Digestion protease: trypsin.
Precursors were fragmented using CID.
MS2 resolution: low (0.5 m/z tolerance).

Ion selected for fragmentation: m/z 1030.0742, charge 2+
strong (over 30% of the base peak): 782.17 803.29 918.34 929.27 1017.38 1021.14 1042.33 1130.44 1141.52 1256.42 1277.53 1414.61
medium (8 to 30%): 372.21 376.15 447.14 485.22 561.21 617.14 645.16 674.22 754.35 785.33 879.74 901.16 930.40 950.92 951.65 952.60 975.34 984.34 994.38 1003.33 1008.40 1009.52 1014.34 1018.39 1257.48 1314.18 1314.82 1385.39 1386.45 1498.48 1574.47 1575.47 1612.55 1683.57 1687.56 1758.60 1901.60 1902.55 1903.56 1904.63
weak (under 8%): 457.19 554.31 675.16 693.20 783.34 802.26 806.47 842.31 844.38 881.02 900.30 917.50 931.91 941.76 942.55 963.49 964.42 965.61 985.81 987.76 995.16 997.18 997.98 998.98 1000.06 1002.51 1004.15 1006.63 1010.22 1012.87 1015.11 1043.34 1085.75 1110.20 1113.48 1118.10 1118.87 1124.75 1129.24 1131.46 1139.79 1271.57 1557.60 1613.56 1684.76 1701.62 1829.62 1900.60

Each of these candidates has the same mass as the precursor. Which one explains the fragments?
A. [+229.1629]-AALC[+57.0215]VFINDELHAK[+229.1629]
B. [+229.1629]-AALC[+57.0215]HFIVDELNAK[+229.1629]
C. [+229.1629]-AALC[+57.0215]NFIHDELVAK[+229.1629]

Which one? B, [+229.1629]-AALC[+57.0215]HFIVDELNAK[+229.1629]. Matching b and y ions: 18 for A, 30 for B and 16 for C.

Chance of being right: 99%
Peak identities:
m/z 376.15: y1
m/z 447.14: y2
m/z 561.21: y3
m/z 674.22: y4
m/z 803.29: y5
m/z 918.34: y6
m/z 1017.38: y7
m/z 1130.44: y8
m/z 1277.53: y9
m/z 1414.61: y10
m/z 1574.47: y11
m/z 1687.56: y12
m/z 844.38: y12++
m/z 1758.60: y13
m/z 879.74: y13++
m/z 372.21: b2
m/z 485.22: b3
m/z 645.16: b4
m/z 782.17: b5
m/z 929.27: b6
m/z 1042.33: b7
m/z 1141.52: b8
m/z 1256.42: b9
m/z 1385.39: b10
m/z 693.20: b10++
m/z 1498.48: b11
m/z 1612.55: b12
m/z 1683.57: b13
m/z 785.33: y5-H2O
m/z 900.30: y6-H2O
m/z 1557.60: y11-NH3
m/z 457.19: a3
m/z 617.14: a4
m/z 1014.34: a7
m/z 1021.14: parent-H2O++
m/z 675.16: y4 M+1
m/z 783.34: b5 M+1
m/z 930.40: b6 M+1
m/z 1018.39: y7 M+1
m/z 1043.34: b7 M+1
m/z 1131.46: y8 M+1
m/z 1257.48: b9 M+1
m/z 1386.45: b10 M+1
m/z 1575.47: y11 M+1
m/z 1613.56: b12 M+1
m/z 1684.76: b13 M+1